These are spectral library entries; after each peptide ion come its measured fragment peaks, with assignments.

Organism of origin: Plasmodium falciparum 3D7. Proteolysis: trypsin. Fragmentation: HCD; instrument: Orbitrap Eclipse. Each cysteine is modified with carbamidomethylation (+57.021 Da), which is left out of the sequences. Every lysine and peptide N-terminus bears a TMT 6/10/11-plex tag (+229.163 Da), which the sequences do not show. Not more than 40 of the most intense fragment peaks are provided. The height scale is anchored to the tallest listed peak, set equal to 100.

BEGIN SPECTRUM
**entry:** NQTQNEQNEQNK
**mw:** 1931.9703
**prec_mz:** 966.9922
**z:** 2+
idx 质荷比 相对强度 归属
1 112.051 25
2 136.062 34
3 152.057 100
4 153.041 5
5 173.149 6
6 176.995 4
7 181.577 5
8 181.584 7
9 188.160 5
10 209.056 4
11 212.067 5
12 227.066 6
13 230.170 57 intact tag
14 247.196 4
15 248.078 4
16 289.022 4
17 306.048 5
18 307.033 26
19 312.050 6
20 313.244 4
21 316.218 6 a1
22 330.060 5
23 344.213 17 b1
24 361.239 4
25 376.276 12 y1
26 403.054 7
27 444.277 7 a2
28 459.240 4
29 472.272 10 b2
30 473.292 4 y2-NH3
31 490.319 11 y2
32 573.319 7 b3
33 618.378 7 y3
34 701.379 7 b4
35 815.421 5 b5
36 916.470 4 a6
37 944.464 7 b6
38 958.479 4 parent-NH3(2+)
39 1072.522 4 b7
40 1186.566 4 b8
END SPECTRUM
Conf.: almost certain, 99%

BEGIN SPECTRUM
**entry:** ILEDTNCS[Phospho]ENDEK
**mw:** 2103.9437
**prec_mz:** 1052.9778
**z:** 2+
idx 质荷比 相对强度 归属
1 110.071 7
2 136.076 3
3 173.150 5
4 175.156 3
5 176.160 4
6 181.578 3
7 181.584 3
8 186.153 5
9 188.160 7
10 212.103 2
11 229.167 2
12 230.170 100 intact tag
13 248.181 3
14 313.244 3
15 315.259 20 a1
16 342.270 3
17 343.254 26 b1
18 359.213 3
19 376.276 17 y1
20 428.344 2 a2
21 456.338 10 b2
22 472.297 2
23 487.308 4 y2-H2O
24 490.319 2
25 505.318 17 y2
26 557.386 3 a3
27 585.381 7 b3
28 620.345 3 y3
29 700.408 17 b4
30 734.388 4 y4
31 770.424 2
32 783.444 2 b5-H2O
33 801.455 3 b5
34 887.503 2 a6
35 915.497 4 b6
36 932.451 2 y6-H3PO4
37 1001.472 4
38 1003.990 2 parent-H3PO4(2+)
39 1012.994 2
40 1092.481 2 y7-H3PO4
END SPECTRUM
Conf.: almost certain, 99%

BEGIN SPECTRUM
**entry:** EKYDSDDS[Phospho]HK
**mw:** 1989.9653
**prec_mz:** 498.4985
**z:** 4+
idx 质荷比 相对强度 归属
1 110.071 50 H immonium
2 136.076 12 Y immonium
3 162.066 6
4 173.150 7
5 179.093 10
6 181.579 6
7 207.088 6
8 230.170 93 intact tag
9 248.181 6
10 257.171 15 y2(2+)
11 277.169 10
12 291.682 19 y3-H3PO4(2+)
13 313.207 7
14 313.244 5
15 330.270 6
16 331.218 6 a1
17 349.195 20 y4-H3PO4(2+)
18 358.739 8 b2(2+)
19 359.213 8 b1
20 376.276 100 y1
21 386.260 8
22 449.809 9
23 450.224 6 y6-H3PO4(2+)
24 458.814 15
25 469.753 6
26 474.005 13 parent-H3PO4(4+)
27 474.255 14 parent-H3PO4(4+)+i
28 491.580 7
29 513.334 8 y2
30 574.293 6
31 579.964 7
32 580.297 10
33 582.356 6 y3-H3PO4
34 586.412 9
35 598.813 30 b6(2+)
36 656.327 16 b7(2+)
37 690.837 11 b8-H3PO4(2+)
38 839.443 5
39 840.442 6
40 1041.500 6
END SPECTRUM
Conf.: almost certain, 99%